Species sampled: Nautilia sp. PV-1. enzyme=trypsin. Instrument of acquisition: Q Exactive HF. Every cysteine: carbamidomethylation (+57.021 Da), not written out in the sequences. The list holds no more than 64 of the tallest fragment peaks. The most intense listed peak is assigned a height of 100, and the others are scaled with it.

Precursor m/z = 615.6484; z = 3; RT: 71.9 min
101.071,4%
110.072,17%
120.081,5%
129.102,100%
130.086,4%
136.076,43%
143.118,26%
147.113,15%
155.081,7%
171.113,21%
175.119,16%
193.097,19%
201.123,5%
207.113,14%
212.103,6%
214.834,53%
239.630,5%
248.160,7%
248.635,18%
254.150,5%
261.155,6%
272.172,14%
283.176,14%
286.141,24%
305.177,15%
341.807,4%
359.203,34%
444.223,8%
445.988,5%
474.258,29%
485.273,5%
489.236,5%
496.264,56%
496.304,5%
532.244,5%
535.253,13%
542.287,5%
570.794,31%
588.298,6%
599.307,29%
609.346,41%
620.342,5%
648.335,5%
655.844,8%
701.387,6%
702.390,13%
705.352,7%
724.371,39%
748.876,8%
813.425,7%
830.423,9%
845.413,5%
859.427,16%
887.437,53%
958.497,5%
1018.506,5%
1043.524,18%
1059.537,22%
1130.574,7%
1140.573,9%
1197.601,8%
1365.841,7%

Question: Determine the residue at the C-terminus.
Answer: Residue: arginine (R).

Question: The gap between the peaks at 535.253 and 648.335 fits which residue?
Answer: Here the gap is 113.082, a match for leucine or isoleucine (L/I) with its residue mass of 113.084.

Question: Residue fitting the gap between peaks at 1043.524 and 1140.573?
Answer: Between the peaks lies a gap of 97.049, matching proline (P), for which the residue mass is 97.053.

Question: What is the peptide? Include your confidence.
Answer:
  GYKGEIGPGVYDIHSPR (very strong)

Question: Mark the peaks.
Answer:
175.119  y1 +R
272.172  y2 +P
359.203  y3 +S
496.264  y4 +H
248.635  y4++
609.346  y5 +I
305.177  y5++
724.371  y6 +D
887.437  y7 +Y
444.223  y7++
1043.524  y9 +GV
1140.573  y10 +P
570.794  y10++
1197.601  y11 +G
599.307  y11++
655.844  y12++ +I
748.876  y14++ +GE
542.287  y15+++ +K
535.253  b5
648.335  b6 +I
705.352  b7 +G
859.427  b9 +PG
958.497  b10 +V
239.630  y4-H2O++
193.097  a2
620.342  a6
155.081  int(GP)
212.103  int(GPG)
254.150  int(PGV)
110.072  imm H
136.076  imm Y
Probably mixed in: VADLELNPETK (2+, m/z 614.82): y1 147.113, b2 171.113, y2 248.160, b3 286.141, y4 474.258, y5 588.298, y6 701.387, y7 830.423